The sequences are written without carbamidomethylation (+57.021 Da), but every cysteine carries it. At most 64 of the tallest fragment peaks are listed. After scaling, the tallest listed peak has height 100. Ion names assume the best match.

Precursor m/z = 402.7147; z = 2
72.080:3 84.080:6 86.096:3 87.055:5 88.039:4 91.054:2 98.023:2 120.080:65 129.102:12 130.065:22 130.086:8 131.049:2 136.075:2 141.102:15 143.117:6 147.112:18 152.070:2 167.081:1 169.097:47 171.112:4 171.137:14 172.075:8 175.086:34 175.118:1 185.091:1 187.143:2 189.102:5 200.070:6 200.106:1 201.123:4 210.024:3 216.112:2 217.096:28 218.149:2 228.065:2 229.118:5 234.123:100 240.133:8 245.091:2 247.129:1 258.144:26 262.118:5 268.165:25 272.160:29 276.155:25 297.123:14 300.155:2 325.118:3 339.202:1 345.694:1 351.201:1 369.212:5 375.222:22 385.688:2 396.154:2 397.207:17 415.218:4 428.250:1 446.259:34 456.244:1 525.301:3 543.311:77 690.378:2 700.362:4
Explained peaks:
72.080 immonium V
84.080 immonium K-NH3
87.055 a1
120.080 immonium F
129.102 y1-H2O
130.086 y1-NH3
141.102 internal-PA-CO
143.117 internal-AV-CO
147.112 y1
169.097 internal-PA
171.112 internal-AV
201.123 internal-VE-CO
229.118 internal-VE
234.123 a2
245.091 b2-NH3
258.144 y2-H2O
262.118 b2
268.165 internal-PAV
272.160 y5^2
276.155 y2
300.155 internal-AVE
345.694 y6^2
375.222 y3
397.207 internal-PAVE
428.250 y4-H2O
446.259 y4
525.301 y5-H2O
543.311 y5
690.378 y6
Top candidate: NFPAVEK - 99%
Mods: none; Formula: C37H57N9O11; Mass error: -3.6 ppm; Bond coverage: 6 of 6; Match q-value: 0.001

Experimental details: The specimen is from Methanococcus maripaludis. Digestion enzyme: trypsin. MS used: Orbitrap Fusion Lumos.